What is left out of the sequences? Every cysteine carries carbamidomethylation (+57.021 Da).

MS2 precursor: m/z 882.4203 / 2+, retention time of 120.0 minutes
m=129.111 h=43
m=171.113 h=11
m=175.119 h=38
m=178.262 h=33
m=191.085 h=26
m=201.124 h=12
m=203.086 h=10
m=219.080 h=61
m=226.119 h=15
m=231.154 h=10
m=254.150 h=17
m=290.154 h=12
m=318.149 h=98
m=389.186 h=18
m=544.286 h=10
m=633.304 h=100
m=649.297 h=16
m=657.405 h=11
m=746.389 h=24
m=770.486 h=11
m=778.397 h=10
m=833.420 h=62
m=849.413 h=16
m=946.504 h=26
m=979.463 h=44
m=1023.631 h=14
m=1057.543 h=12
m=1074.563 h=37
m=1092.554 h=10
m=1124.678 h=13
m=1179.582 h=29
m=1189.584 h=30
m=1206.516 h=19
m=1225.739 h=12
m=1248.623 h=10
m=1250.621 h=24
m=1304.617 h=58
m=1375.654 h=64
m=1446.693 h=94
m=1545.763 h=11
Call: M[+15.9949]AVAADDQLSLPTMER (0.99)
PTMs: oxidation on M1
Molecular formula: C72H122N20O27S2
Matched intensity: 69%
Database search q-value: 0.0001
Protein's organism: Rhizobium etli
Precursor neutral mass: 1762.826 Da
Order not fixed by the main ion series: M1-A2, P12-E15
What each peak is:
mz,ion
171.113,internal AV
175.119,y(1)
191.085,a(2)
201.124,internal LS
219.080,b(2)
254.150,b(3)-CH4SO
290.154,a(3)
318.149,b(3)
389.186,b(4)
633.304,y(5)
746.389,y(6)
833.420,y(7)
946.504,y(8)
1057.543,y(9)-NH3
1074.563,y(9)
1189.584,y(10)
1304.617,y(11)
1375.654,y(12)
1446.693,y(13)
1545.763,y(14)

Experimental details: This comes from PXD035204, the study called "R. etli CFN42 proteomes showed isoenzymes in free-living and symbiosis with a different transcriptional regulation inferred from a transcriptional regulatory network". Taxonomy: Rhizobium etli CFN 42. Experimental condition: strain: CFN42; material: free-living cells; setting: free-living culture; time: 6 h growth; medium: minimal medium with ammonium chloride and succinate. Proteins were subjected to digestion with trypsin. The instrument was LTQ, and the fragmentation method was HCD.